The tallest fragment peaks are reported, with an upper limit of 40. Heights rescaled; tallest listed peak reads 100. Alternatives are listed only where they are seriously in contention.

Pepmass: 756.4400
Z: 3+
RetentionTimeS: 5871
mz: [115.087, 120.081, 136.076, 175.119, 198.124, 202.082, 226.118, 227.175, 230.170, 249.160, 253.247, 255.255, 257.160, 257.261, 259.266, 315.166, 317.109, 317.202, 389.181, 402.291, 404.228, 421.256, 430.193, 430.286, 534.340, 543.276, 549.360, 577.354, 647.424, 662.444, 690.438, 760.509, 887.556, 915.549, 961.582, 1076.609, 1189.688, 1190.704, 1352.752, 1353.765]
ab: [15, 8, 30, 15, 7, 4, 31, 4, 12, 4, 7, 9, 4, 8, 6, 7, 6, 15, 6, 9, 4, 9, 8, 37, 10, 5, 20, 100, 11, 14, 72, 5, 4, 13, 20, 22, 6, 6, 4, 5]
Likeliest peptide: [TMT6plex]-SLFIPQYLDSNLIIFVR
Conf.: very strong, 99%
Explained intensity: 90%
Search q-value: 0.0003
From protein: Cupin type-1 domain-containing protein (KIW84_076090, A0A9D4VX01)
Taxon: Pisum sativum
Measured neutral mass: 2266.298 Da
Order taken from the database: P5-Q6, S10-N11, F15-V16
Annotation:
577.35 → b3
690.44 → b4
430.29 → b2
226.12 → int PQ
136.08 → Y immonium
1076.61 → y9
549.36 → a3
961.58 → y8
317.20 → b1
175.12 → y1
662.44 → a4
915.55 → b6
230.17 → tag ion
647.42 → y5
534.34 → y4
421.26 → y3
402.29 → a2
430.19 → int LDSN
120.08 → F immonium
198.12 → int PQ-CO
315.17 → int SNL
389.18 → int PQY
1189.69 → y10
317.11 → int DSN
1353.77 → y11 13C
760.51 → y6
257.16 → y2-NH3
404.23 → y3-NH3
1352.75 → y11
887.56 → a6
227.18 → int LI
202.08 → int SN

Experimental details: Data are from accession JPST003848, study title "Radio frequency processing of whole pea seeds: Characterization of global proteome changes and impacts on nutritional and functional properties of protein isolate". The sample originates from Lathyrus oleraceus subsp. oleraceus. Sample details: material: seed protein isolate. The digesting enzyme was trypsin. Instrument used: Q Exactive.